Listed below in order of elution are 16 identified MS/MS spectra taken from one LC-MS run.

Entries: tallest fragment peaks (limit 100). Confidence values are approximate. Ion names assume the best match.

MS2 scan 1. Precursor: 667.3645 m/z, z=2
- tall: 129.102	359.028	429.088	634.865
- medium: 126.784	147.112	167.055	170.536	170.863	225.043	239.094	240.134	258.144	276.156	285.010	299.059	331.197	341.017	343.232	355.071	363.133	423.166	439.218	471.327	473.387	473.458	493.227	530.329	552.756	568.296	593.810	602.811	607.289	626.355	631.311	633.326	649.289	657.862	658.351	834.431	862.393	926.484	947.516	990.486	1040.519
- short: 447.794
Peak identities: y1 +K at 147.11, y3 +PV at 343.23, y4 +K at 471.33, y7 +SM(ox)E at 834.43, y8 +L at 947.52, y10(2+) +EQ at 602.81, b2 +KE at 258.14, b7 at 862.39, b8 +K at 990.49, b10(2+) +PV at 593.81, y1-H2O at 129.10, b2-H2O at 240.13, b5-H2O at 568.30, b8-CH4SO at 926.48, p-CH4SO(2+) at 634.87, p-H2O(2+) at 657.86, p-NH3(2+) at 658.35
Call: KEQLSM(ox)EKPVK with an M+1 precursor
Reliability: high
Modified residues: oxidation on M6 | Matched intensity: 39%

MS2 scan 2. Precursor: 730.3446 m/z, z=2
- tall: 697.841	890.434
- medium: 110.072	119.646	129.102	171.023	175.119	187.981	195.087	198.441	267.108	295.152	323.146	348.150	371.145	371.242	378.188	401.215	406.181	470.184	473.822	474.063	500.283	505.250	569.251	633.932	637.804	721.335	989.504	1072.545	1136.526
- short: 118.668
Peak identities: y1 +R at 175.12, y3 +PE at 401.22, y7 at 890.43, y8 +V at 989.50, y9 +M(ox) at 1136.53, b4 at 323.15, b5 +M(ox) at 470.18, b6 +V at 569.25, y9-CH4SO at 1072.55, b6-CH4SO at 505.25, b8-H2O(2+) at 406.18, a4 at 295.15, p-CH4SO(2+) at 697.84, p-NH3(2+) at 721.34, int. GH at 195.09, imm(H) at 110.07
Call: GAGHM(ox)VPYTQPER with an M+1 precursor
Reliability: fairly high
Modified residues: oxidation on M5 | Matched intensity: 78%

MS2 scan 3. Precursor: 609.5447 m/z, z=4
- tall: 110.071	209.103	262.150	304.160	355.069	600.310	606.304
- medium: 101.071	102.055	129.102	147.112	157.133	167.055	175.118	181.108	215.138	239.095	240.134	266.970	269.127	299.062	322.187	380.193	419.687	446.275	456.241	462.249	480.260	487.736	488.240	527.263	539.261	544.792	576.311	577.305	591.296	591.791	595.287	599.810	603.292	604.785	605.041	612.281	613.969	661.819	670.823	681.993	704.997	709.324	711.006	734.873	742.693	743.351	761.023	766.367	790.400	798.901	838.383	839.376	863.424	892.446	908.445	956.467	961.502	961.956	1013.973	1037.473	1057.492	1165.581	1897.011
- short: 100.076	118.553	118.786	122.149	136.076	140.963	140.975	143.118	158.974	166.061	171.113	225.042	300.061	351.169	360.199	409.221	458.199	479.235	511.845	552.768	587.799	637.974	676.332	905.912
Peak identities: y1 +R at 175.12, y2 +E at 304.16, y10(2+) at 606.30, y11(2+) +E at 670.82, y12(2+) +K at 734.87, y13(2+) +Q at 798.90, y14(2+) +E at 863.42, y15(3+) +N at 613.97, y18(3+) +SAD at 705.00, y19(3+) +L at 742.69, y20(3+) +A at 766.37, b2 +HA at 209.10, b3 +L at 322.19, b4 +S at 409.22, b5 +A at 480.26, b6 +D at 595.29, b7 +N at 709.32, b8(2+) +E at 419.69, b11(2+) +QKE at 612.28, b19(3+) at 711.01, y11-H2O(2+) at 661.82, y13-NH3(2+) at 790.40, b5-H2O at 462.25, b19-NH3(2+) at 1057.49, a2 at 181.11, p-H2O(4+) at 604.79, p-NH3(4+) at 605.04, imm(Q) at 101.07, imm(E) at 102.06, imm(H) at 110.07
Call: HALSADNEQKEPPREEIADER with an M+1 precursor
Reliability: high
Modified residues: none | Matched intensity: 54%

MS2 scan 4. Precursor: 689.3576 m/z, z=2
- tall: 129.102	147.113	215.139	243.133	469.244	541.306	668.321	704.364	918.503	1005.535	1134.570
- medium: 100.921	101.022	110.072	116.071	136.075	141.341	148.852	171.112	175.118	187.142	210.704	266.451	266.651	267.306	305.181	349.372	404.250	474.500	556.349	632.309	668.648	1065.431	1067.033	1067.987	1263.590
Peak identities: y1 +K at 147.11, y3 +SA at 305.18, y4 +V at 404.25, y5 +H at 541.31, y6 +Y at 704.36, y8 +TL at 918.50, y9 +S at 1005.54, y10 +E at 1134.57, y11(2+) +E at 632.31, b2 +IE at 243.13, y1-H2O at 129.10, a2 at 215.14, imm(H) at 110.07, imm(Y) at 136.08
Call: IEESTLYHVSAK with an M+1 precursor
Reliability: high
Modified residues: none | Matched intensity: 53%

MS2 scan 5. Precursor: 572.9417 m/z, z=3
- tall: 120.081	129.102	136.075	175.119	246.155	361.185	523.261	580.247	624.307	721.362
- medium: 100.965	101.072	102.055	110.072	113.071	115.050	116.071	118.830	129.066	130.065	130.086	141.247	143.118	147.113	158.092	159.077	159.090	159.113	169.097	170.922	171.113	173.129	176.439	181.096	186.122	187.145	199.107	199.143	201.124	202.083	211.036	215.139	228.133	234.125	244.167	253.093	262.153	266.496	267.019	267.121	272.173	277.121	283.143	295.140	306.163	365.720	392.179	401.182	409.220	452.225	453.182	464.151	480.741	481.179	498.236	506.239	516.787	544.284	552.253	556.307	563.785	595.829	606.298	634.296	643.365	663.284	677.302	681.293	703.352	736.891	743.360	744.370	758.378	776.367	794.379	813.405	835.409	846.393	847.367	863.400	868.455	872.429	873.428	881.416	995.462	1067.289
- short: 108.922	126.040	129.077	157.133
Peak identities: y1 +R at 175.12, y2 +S at 262.15, y3 +F at 409.22, y4 +N at 523.26, y5 +T at 624.31, y6 +P at 721.36, y6(2+) at 361.19, y7 +N at 835.41, y13(2+) at 744.37, b2 +GG at 115.05, b5 +NDH at 481.18, b6 +V at 580.25, b7 +T at 681.29, b8 +L at 794.38, b9 +S at 881.42, b10 +N at 995.46, b10(2+) at 498.24, y1-NH3 at 158.09, y4-NH3 at 506.24, y5-H2O at 606.30, y6-H2O at 703.35, b5-NH3 at 464.15, b7-H2O at 663.28, b8-H2O at 776.37, b9-H2O at 863.40, a5 at 453.18, a6 at 552.25, int. PT-CO at 171.11, int. VT-CO at 173.13, int. PT-H2O at 181.10, int. TL-CO at 187.15, int. PT at 199.11, int. VT at 201.12, int. SN at 202.08, int. TL at 215.14, int. DH at 253.09, imm(H) at 110.07, imm(F) at 120.08
Call: GGNDHVTLSNPTNFSR with an M+1 precursor
Reliability: high
Modified residues: none | Matched intensity: 57%

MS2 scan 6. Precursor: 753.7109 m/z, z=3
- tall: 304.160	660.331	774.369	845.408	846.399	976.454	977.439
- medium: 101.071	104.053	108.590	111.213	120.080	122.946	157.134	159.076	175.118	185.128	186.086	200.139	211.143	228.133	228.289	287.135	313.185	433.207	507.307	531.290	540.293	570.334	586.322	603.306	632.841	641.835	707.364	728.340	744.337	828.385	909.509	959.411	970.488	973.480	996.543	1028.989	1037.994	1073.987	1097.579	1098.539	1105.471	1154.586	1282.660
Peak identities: y1 +R at 175.12, y2 +E at 304.16, y3 +E at 433.21, y5 +GL at 603.31, y6 +G at 660.33, y7 +N at 774.37, y8 +A at 845.41, y9 +M at 976.45, y18(2+) at 973.48, b2 +LA at 185.13, b3 +Q at 313.19, b5 +TR at 570.33, b8 +PLE at 909.51, b9 +S at 996.54, b10 +T at 1097.58, b12 +GQ at 1282.66, b12(2+) at 641.84, b13(2+) +M at 707.36, y2-NH3 at 287.14, y8-NH3 at 828.39, y9-NH3 at 959.41, y19-NH3(2+) at 1028.99, b10-H2O(2+) at 540.29, b12-H2O(2+) at 632.84, a2 at 157.13, int. TG at 159.08, int. GQ at 186.09, int. PL at 211.14, int. GGL at 228.13, imm(Q) at 101.07, imm(M) at 104.05
Call: LAQTRPLESTGQMANGGLEER with an M+1 precursor
Reliability: high
Modified residues: none | Matched intensity: 72%

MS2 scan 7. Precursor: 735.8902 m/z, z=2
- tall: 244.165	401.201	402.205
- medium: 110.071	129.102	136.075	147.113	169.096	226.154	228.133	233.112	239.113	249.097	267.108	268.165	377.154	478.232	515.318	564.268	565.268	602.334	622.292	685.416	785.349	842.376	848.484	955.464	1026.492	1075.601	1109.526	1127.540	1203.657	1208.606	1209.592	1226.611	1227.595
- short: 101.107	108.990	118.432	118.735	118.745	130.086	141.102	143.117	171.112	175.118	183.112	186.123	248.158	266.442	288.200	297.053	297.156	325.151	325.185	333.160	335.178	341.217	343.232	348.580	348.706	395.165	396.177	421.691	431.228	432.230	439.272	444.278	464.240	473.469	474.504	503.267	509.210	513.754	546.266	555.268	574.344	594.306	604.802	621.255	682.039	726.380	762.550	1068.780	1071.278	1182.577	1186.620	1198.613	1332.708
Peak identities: y1 +K at 147.11, y2 +P at 244.17, y3 +V at 343.23, y4 +T at 444.28, y5 +A at 515.32, y7 +GI at 685.42, y8 +Y at 848.48, y10 +NL at 1075.60, y11 +Q at 1203.66, y11(2+) at 602.33, y12 +E at 1332.71, b2 +HE at 267.11, b3 +Q at 395.17, b4 +N at 509.21, b5 +L at 622.29, b6 +Y at 785.35, b7 +G at 842.38, b7(2+) at 421.69, b8 +I at 955.46, b8(2+) at 478.23, b9 +A at 1026.49, b9(2+) at 513.75, b10 +T at 1127.54, b10(2+) at 564.27, b11 +V at 1226.61, y1-H2O at 129.10, y1-NH3 at 130.09, y2-H2O at 226.15, y11-NH3 at 1186.62, b2-H2O at 249.10, b3-H2O at 377.15, b10-H2O at 1109.53, b10-H2O(2+) at 555.27, b11-H2O at 1208.61, b11-NH3 at 1209.59, b11-H2O(2+) at 604.80, a2 at 239.11, a11 at 1198.61, p-H2O(2+) at 726.38, int. GI-CO at 143.12, int. GI at 171.11, int. NL at 228.13, imm(K) at 101.11, imm(H) at 110.07, imm(Y) at 136.08
Call: HEQNLYGIATVPK with an M+1 precursor
Reliability: high
Modified residues: none | Matched intensity: 65%

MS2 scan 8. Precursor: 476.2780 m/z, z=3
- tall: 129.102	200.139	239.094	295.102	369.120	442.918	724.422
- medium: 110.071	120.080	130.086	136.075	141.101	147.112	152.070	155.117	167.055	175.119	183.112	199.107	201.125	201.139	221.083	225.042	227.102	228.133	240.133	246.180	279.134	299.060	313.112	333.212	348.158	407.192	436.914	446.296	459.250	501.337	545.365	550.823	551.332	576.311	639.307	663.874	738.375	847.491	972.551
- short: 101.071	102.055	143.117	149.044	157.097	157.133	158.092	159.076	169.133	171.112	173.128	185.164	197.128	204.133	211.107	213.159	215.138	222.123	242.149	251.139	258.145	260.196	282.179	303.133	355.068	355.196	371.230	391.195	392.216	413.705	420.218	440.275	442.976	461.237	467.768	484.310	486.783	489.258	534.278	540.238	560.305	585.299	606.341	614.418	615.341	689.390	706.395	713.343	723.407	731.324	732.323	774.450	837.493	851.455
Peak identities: y1 +K at 147.11, y2 +L at 260.20, y4 +LQ at 501.34, y5 +L at 614.42, y6 +C(cam) at 774.45, y8 +PT at 972.55, y8(2+) at 486.78, y9(2+) +K at 550.82, y10(2+) +E at 615.34, y11(2+) +P at 663.87, y11(3+) at 442.92, b2 +VP at 197.13, y1-H2O at 129.10, y1-NH3 at 130.09, y3-NH3 at 371.23, y4-NH3 at 484.31, y10-H2O(2+) at 606.34, a2 at 169.13, imm(Q) at 101.07, imm(E) at 102.06
Call: VPEKPTC(cam)LLQLK with an M+1 precursor
Reliability: fairly high
Modified residues: carbamidomethylation on C7 | Matched intensity: 23%

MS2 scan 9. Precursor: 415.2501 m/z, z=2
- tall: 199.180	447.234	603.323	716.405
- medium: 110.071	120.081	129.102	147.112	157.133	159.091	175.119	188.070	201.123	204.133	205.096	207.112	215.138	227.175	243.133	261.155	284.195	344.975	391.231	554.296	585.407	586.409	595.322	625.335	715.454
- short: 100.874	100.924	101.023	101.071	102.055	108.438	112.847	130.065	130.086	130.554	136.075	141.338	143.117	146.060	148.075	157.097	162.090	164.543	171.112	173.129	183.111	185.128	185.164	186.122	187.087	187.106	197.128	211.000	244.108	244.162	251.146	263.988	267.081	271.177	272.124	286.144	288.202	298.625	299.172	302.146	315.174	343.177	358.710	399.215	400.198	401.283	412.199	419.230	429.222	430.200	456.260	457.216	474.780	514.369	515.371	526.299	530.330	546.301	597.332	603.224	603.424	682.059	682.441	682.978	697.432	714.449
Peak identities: y1 +K at 147.11, y2 +G at 204.13, y3 +G at 261.16, y4 +W at 447.23, y5 +V at 546.30, y6 +G at 603.32, y7 +L at 716.41, y7(2+) at 358.71, b2 +IL at 227.18, b3 +G at 284.20, y1-H2O at 129.10, y1-NH3 at 130.09, y2-H2O at 186.12, y2-NH3 at 187.11, y4-H2O at 429.22, a2 at 199.18, int. LG-CO at 143.12, int. GV at 157.10, int. LG at 171.11, int. WG at 244.11, int. GVW at 343.18, int. GVWG at 400.20, int. LGVW at 456.26, imm(W) at 159.09
Call: ILGVWGGK
Reliability: high
Modified residues: none | Matched intensity: 57%

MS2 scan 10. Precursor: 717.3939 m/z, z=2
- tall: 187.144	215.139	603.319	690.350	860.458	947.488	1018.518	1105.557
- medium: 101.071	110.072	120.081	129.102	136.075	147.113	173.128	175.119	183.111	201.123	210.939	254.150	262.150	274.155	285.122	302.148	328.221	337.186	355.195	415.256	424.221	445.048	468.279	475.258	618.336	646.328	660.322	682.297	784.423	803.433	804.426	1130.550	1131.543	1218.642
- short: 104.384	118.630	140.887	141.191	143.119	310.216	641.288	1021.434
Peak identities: y1 +R at 175.12, y2 +S at 262.15, y4 +NV at 475.26, y6 +GA at 603.32, y7 +S at 690.35, y8 +L at 803.43, y9 +G at 860.46, y10 +S at 947.49, y11 +A at 1018.52, y12 +S at 1105.56, y13 +L at 1218.64, b2 +TL at 215.14, b3 +L at 328.22, b4 +S at 415.26, b3-H2O at 310.22, b5-H2O at 468.28, a2 at 187.14, int. LS-CO at 173.13, int. LS-H2O at 183.11, int. LS at 201.12
Call: TLLSASGLSGANVSR with an M+1 precursor
Reliability: high
Modified residues: none | Matched intensity: 70%

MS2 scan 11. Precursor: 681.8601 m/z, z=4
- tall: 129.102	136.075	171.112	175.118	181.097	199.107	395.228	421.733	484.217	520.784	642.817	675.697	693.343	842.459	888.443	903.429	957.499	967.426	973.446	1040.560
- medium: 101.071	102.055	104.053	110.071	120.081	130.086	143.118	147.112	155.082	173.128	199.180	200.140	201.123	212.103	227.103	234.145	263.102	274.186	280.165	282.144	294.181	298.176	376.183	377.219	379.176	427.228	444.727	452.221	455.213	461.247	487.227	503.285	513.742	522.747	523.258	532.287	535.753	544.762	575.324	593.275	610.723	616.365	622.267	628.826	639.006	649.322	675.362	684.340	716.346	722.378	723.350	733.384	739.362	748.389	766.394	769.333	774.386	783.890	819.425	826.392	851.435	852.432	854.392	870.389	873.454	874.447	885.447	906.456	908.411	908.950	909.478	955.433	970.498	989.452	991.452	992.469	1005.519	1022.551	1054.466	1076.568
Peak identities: y1 +K at 147.11, y4 +DIQ at 503.29, y5 +L at 616.37, y7 +PE at 842.46, y7(2+) at 421.73, y9 +PT at 1040.56, y9(2+) at 520.78, b6 at 716.35, b9 +SST at 991.45, b10(2+) +P at 544.76, b12(2+) +PV at 642.82, b13(2+) +T at 693.34, y1-H2O at 129.10, y1-NH3 at 130.09, y9-H2O at 1022.55, b9-H2O at 973.45, b9-H2O(2+) at 487.23, b10-H2O(2+) at 535.75, b13-H2O(2+) at 684.34, a1 at 102.06, int. PVT-H2O at 280.17, int. PPV at 294.18, int. PVT at 298.18, int. TPPV at 395.23, int. PELD at 455.21, imm(Q) at 101.07, imm(H) at 110.07
Call: EHLQHASSTPPVTPTVPTPELDIQK with an M+2 precursor
Reliability: high
Modified residues: none | Matched intensity: 32%

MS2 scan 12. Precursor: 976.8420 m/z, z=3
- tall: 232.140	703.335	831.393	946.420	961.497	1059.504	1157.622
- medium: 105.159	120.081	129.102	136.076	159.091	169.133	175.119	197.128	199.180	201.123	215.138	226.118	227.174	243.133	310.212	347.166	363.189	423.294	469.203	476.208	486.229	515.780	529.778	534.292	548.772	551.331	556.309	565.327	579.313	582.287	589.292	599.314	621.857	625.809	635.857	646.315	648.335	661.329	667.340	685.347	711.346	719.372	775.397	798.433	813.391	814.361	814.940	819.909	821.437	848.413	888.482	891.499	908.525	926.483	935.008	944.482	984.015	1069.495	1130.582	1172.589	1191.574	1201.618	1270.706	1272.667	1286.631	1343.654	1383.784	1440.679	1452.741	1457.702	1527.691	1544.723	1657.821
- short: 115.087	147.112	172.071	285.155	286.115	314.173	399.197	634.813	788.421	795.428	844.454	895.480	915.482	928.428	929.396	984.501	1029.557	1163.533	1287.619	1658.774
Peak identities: y1 +R at 175.12, y2 +G at 232.14, y3 +D at 347.17, y4 +E at 476.21, y5 +L at 589.29, y6 +G at 646.32, y7 +G at 703.34, y8 +Q at 831.39, y9 +D at 946.42, y10 +I at 1059.50, y11 +L at 1172.59, y12 +N at 1286.63, y13 +G at 1343.65, y14 +N at 1457.70, y15 +S at 1544.72, y16 +L at 1657.82, y19(2+) +PVL at 984.02, b2 +IE at 243.13, b3 +A at 314.17, b5 +NK at 556.31, b6 +E at 685.35, b7 +L at 798.43, b8 +Y at 961.50, b9(2+) +P at 529.78, b10 +V at 1157.62, b10(2+) at 579.31, b11 +L at 1270.71, b11(2+) at 635.86, b12 +L at 1383.78, b15(2+) +SNG at 821.44, b17(2+) +NL at 935.01, y8-H2O at 813.39, y8-NH3 at 814.36, y9-NH3 at 929.40, y12-H2O(2+) at 634.81, y14-NH3 at 1440.68, y15-NH3 at 1527.69, b6-H2O at 667.34, a2 at 215.14, int. PV-CO at 169.13, int. NG at 172.07, int. PV at 197.13, int. LL-CO at 199.18, int. LS at 201.12, int. LL at 227.17, int. GNL at 285.16, int. NGN at 286.12, int. PVL at 310.21, int. NGNL at 399.20, int. PVLL at 423.29, int. KELY at 534.29, imm(Y) at 136.08
Call: IEANKELYPVLLSNGNLIDQGGLEDGR with an M+1 precursor
Reliability: high
Modified residues: none | Matched intensity: 74%

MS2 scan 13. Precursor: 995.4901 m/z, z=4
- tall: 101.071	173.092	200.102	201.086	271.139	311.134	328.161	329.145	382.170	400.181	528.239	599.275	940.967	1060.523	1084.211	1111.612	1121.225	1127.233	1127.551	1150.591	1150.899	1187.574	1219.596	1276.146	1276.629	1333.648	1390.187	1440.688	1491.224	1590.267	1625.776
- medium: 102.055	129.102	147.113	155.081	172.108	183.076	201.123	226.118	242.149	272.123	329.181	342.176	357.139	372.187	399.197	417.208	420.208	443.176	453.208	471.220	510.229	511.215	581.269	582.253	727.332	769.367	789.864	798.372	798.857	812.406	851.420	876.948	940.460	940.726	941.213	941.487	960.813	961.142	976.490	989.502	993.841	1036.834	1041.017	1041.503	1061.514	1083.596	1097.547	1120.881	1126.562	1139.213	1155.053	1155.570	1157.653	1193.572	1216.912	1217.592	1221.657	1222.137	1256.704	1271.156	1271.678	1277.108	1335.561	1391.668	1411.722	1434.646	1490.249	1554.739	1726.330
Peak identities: y1 +K at 147.11, y4 +SGE at 420.21, y7 +SYV at 769.37, y10 +LML at 1126.56, y14(2+) at 812.41, y16(2+) +EK at 940.97, y17(2+) +A at 976.49, y18(2+) +E at 1041.02, y19(2+) +L at 1097.55, y20(2+) +D at 1155.05, y21(2+) +E at 1219.60, y22(2+) +I at 1276.15, y23(2+) +D at 1333.65, y24(2+) +L at 1390.19, y25(2+) +T at 1440.69, y25(3+) at 960.81, y26(2+) +V at 1490.25, y26(3+) at 993.84, y27(2+) +E at 1554.74, y27(3+) at 1036.83, y28(2+) +A at 1590.27, y28(3+) at 1060.52, y29(2+) +A at 1625.78, y29(3+) at 1084.21, y31(3+) +AQ at 1150.59, b2 +AE at 201.09, b3 +Q at 329.15, b4 +A at 400.18, b5 +Q at 528.24, b6 +A at 599.28, b7 +Q at 727.33, b8 +A at 798.37, y1-H2O at 129.10, b2-H2O at 183.08, b3-H2O at 311.13, b4-H2O at 382.17, b5-H2O at 510.23, b5-NH3 at 511.22, b6-H2O at 581.27, b6-NH3 at 582.25, a2 at 173.09, a4 at 372.19, int. QA-CO at 172.11, int. QA at 200.10, int. VT at 201.12, int. AQA at 271.14, int. AAE at 272.12, int. QAQ at 328.16, int. AEK at 329.18, int. AQAA at 342.18, int. QAQA at 399.20, imm(Q) at 101.07, imm(E) at 102.06, y25(3+) M+1 at 961.14
Call: AEQAQAQAAEVTLDIEDLEAEKRPEDLMLSYVSGEK with an M+2 precursor
Reliability: high
Modified residues: none | Matched intensity: 63%

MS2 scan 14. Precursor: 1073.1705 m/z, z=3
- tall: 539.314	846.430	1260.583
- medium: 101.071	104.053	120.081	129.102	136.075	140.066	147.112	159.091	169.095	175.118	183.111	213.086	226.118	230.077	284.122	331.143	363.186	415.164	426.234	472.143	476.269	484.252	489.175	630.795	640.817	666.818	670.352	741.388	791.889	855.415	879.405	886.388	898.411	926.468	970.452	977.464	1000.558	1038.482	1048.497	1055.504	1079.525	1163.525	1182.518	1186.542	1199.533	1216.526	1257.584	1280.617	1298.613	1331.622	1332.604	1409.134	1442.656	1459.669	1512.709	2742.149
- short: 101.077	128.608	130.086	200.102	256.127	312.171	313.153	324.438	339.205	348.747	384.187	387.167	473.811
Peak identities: y1 +K at 147.11, y3 +SE at 363.19, y4 +I at 476.27, y7 +PSW at 846.43, y8 +M at 977.46, y9 +A at 1048.50, y10 +D at 1163.53, y11 +P at 1260.58, y11(2+) at 630.80, y12 +A at 1331.62, y13 +Q at 1459.67, b3 +SPQ at 313.15, b4 +L at 426.23, b5 +L at 539.31, b6 +M at 670.35, b7 +A at 741.39, b9 +NA at 926.47, b10 +E at 1055.50, b13 +GSV at 1298.61, b15 +VD at 1512.71, y1-H2O at 129.10, y1-NH3 at 130.09, y13-NH3 at 1442.66, b10-NH3 at 1038.48, b12-NH3 at 1182.52, b13-H2O at 1280.62, int. AP at 169.10, int. QA at 200.10, int. PD at 213.09, int. PQ at 226.12, int. DN at 230.08, int. APD at 284.12, int. MQA at 331.14, int. AMPS at 387.17, int. PDAM at 415.16, int. PSWI at 484.25, int. DNMQ at 489.18, imm(Q) at 101.07, imm(M) at 104.05, imm(W) at 159.09
Call: SPQLLMANAEGSVVDNMQAPDAMPSWISEK with an M+1 precursor
Reliability: fairly high
Modified residues: none | Matched intensity: 74%

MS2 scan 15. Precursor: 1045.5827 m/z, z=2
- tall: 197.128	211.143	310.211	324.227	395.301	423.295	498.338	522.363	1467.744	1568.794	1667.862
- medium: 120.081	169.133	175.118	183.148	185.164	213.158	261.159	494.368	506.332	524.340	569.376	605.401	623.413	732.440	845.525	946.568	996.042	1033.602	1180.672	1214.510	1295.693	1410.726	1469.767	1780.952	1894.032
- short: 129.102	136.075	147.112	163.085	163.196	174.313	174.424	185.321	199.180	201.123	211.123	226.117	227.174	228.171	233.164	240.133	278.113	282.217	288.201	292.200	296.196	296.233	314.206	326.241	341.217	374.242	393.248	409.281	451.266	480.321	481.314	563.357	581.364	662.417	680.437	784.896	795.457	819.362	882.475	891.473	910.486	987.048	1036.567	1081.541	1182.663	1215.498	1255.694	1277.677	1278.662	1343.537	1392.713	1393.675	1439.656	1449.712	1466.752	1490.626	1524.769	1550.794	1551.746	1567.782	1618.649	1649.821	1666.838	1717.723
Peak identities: y1 +R at 175.12, y2 +I at 288.20, y4 +PL at 498.34, y5 +A at 569.38, y6 +Y at 732.44, y7 +L at 845.53, y8 +T at 946.57, y9 +S at 1033.60, y10 +F at 1180.67, y11 +D at 1295.69, y12 +N(deam) at 1410.73, y13 +G at 1467.74, y14 +T at 1568.79, y14(2+) at 784.90, y15 +V at 1667.86, y16 +I at 1780.95, y17 +I at 1894.03, y18(2+) +P at 996.04, b2 +VP at 197.13, b3 +I at 310.21, b4 +I at 423.30, b5 +V at 522.36, b6 +T at 623.41, b7 +G at 680.44, b8 +N(deam) at 795.46, b9 +D at 910.49, y4-NH3 at 481.31, y11-H2O at 1277.68, y11-NH3 at 1278.66, y12-H2O at 1392.71, y14-H2O at 1550.79, y18-H2O(2+) at 987.05, b3-H2O at 292.20, b6-H2O at 605.40, b7-H2O at 662.42, a2 at 169.13, a3 at 282.22, a4 at 395.30, a5 at 494.37, p-H2O(2+) at 1036.57, int. PI-CO at 183.15, int. IV-CO at 185.16, int. II-CO at 199.18, int. VT at 201.12, int. PI at 211.14, int. IV at 213.16, int. II at 227.17, int. IVT-H2O at 296.20, int. IVT at 314.21, int. PII at 324.23, int. IIV at 326.24, int. PIIVT at 524.34, int. PIIVTG at 581.36, imm(F) at 120.08, imm(Y) at 136.08
Call: VPIIVTGN(deam)DFSTLYAPLIR
Reliability: high
Modified residues: deamidation on N8 | Matched intensity: 88%

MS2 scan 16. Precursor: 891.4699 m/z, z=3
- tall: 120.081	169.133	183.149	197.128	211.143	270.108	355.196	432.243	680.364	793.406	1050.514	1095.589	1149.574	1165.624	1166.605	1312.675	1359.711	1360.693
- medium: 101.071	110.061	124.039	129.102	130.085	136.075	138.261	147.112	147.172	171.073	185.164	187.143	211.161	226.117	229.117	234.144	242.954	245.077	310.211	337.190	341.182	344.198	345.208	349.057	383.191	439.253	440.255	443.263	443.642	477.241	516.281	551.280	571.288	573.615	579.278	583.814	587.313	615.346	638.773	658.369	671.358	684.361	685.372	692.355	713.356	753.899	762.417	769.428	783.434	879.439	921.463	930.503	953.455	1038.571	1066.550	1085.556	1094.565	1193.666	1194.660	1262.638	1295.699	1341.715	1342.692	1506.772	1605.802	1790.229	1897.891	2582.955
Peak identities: y1 +K at 147.11, y3 +PT at 345.21, y4 +S at 432.24, y5 +M(ox) at 579.28, y6 +L at 692.36, y7 +T at 793.41, y8 +Q at 921.46, y9 +E at 1050.51, y10 +V at 1149.57, y11 +I at 1262.64, y12 +P at 1359.71, y12(2+) at 680.36, y13 +F at 1506.77, y13(2+) at 753.90, b3 +DGP at 270.11, b4 +L at 383.19, b6 +PA at 551.28, b10 at 953.46, b11 +L at 1066.55, b12 +V at 1165.62, b13 +F at 1312.68, y1-H2O at 129.10, y1-NH3 at 130.09, y12-H2O at 1341.72, y12-NH3 at 1342.69, y12-H2O(2+) at 671.36, a4 at 355.20, int. PL-CO at 183.15, int. PL at 211.14, int. VE at 229.12, int. PIV at 310.21, int. VFP at 344.20, int. PIVE at 439.25, int. PSFAL at 516.28, int. PAPSFA at 571.29, int. PSFALV at 615.35, imm(Q) at 101.07, imm(F) at 120.08
Call: DGPLPAPSFALVFPIVEQTLM(ox)SPTK with an M+1 precursor
Reliability: fairly high
Modified residues: oxidation on M21 | Matched intensity: 60%

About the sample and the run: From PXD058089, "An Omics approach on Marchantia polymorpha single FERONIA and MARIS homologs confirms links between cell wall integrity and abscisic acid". The sample originates from Marchantia polymorpha. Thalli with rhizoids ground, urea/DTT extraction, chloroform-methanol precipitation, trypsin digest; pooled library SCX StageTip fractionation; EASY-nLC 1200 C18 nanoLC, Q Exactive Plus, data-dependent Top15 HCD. Proteolysis was carried out with trypsin. Acquired on Q Exactive Plus with HCD.